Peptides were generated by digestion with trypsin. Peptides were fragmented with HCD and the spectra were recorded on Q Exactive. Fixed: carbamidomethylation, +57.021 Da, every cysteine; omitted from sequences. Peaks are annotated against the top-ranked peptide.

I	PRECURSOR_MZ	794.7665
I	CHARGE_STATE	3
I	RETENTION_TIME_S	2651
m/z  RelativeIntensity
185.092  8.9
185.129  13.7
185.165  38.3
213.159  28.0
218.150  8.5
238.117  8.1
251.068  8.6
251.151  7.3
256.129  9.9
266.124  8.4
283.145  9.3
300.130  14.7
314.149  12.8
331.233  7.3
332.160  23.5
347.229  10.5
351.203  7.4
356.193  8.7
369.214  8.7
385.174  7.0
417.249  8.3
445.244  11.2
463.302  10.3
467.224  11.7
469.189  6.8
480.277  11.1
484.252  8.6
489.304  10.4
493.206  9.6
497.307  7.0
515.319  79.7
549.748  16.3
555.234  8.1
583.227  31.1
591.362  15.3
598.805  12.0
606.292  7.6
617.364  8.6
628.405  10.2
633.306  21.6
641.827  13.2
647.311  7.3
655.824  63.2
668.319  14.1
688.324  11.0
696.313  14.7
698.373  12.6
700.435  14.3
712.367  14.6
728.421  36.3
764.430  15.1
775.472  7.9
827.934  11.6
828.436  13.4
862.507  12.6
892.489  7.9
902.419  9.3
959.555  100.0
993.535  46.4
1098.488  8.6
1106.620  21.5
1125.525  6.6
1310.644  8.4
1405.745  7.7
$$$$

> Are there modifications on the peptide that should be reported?
No, there is none to report.

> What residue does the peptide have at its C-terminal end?
Lysine, written K.

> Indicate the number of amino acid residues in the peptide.
A total of 21 residues.

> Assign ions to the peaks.
347.229 → y3 +SLK
515.319 → y5 +PA
628.405 → y6 +L
775.472 → y7 +F
862.507 → y8 +S
959.555 → y9 +P
480.277 → y9++
827.934 → y15++
213.159 → b2 +VI
463.302 → b4 +LH
591.362 → b5 +Q
728.421 → b6 +H
598.805 → b10++
1310.644 → b11 +N
655.824 → b11++
712.367 → b12++ +I
497.307 → y5-H2O
647.311 → b11-NH3++
185.165 → a2
185.092 → int(PS)
238.117 → int(PAS-H2O)
251.151 → int(LH)
256.129 → int(PAS)
266.124 → int(HQ)
314.149 → int(PSF-H2O)
332.160 → int(PSF)
369.214 → int(LPAS)
445.244 → int(IPSF)
469.189 → int(PPCN)
583.227 → int(PPCNN)
696.313 → int(PPCNNI)
828.436 → y15++ iso1

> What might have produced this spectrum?
* VILHQHPPCNNIPSFLPASLK (prob. 99%)

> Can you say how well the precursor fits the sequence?
That is an error of +4.1 ppm, since the calculated m/z is 794.7632.